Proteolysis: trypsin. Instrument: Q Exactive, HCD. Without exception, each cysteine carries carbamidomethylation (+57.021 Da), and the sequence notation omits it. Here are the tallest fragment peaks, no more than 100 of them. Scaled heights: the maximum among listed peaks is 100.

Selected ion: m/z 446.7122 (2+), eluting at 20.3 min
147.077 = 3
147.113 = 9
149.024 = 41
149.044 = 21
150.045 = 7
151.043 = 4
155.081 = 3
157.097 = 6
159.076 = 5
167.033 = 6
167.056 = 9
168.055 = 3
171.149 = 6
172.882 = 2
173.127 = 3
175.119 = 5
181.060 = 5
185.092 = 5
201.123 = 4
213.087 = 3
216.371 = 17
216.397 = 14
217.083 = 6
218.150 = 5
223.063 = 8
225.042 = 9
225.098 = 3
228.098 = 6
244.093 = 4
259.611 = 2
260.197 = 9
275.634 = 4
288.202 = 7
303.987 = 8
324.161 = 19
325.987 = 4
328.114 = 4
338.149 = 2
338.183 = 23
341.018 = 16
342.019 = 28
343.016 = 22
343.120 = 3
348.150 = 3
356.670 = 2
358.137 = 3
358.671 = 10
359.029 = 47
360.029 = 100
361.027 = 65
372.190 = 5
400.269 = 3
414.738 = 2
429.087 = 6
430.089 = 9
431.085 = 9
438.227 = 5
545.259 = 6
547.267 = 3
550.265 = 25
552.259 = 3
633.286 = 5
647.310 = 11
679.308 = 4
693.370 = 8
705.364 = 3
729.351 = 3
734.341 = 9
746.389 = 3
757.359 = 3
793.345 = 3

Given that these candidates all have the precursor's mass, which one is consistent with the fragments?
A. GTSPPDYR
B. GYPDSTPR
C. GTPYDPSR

GTSPPDYR, choice A.

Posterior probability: 0.95
Assigned peaks: y1+ 175.119; y2+ 338.183; y4+ 550.265; y4++ 275.634; y5+ 647.310; y5++ 324.161; y6+ 734.341; b2+ 159.076; y6-H2O++ 358.671; b3-H2O+ 228.098